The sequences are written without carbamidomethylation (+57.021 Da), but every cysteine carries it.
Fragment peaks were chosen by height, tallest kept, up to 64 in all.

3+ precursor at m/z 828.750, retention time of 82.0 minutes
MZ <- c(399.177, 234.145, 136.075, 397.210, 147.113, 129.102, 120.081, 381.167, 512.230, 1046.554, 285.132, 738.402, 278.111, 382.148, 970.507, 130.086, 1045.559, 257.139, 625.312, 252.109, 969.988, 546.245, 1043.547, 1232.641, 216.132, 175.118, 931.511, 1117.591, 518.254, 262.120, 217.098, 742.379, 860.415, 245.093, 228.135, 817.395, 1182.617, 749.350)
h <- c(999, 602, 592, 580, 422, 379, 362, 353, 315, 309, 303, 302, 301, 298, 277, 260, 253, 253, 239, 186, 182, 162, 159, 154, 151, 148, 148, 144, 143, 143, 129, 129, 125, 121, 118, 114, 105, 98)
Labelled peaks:
F immonium	120.081
y1-H2O	129.102
y1-NH3	130.086
Y immonium	136.075
y1	147.113
y2-H2O	216.132
LN internal	228.135
y2	234.145
b2-NH3	245.093
NH internal	252.109
HF-CO internal	257.139
b2	262.120
HF internal	285.132
b3-H2O	381.167
b3-NH3	382.148
y3	397.210
b3	399.177
y4	512.230
a4	518.254
b4	546.245
y5	625.312
y6	738.402
b14++	817.395
b7	860.415
y17++	969.988
y18++	1043.547
y9	1045.559
y9 isotope	1046.554
y10	1182.617
ID: FNHFSLNLNTNHGHILLDYSK (0.99)
Elemental formula: C113H166N32O32; Theoretical neutral mass: 2483.2346 Da; Bond coverage: 13 of 20; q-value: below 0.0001; Species: Rattus norvegicus; Order not shown by the fragments: F1-N2, S5-N7, L8-N11, G13-H14

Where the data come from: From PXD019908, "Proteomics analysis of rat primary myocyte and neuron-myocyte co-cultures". The biological source of the sample is Rattus norvegicus. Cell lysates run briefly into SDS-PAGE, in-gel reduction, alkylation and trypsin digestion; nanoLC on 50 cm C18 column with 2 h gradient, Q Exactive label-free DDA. Proteolysis: trypsin. Data were collected on Q Exactive.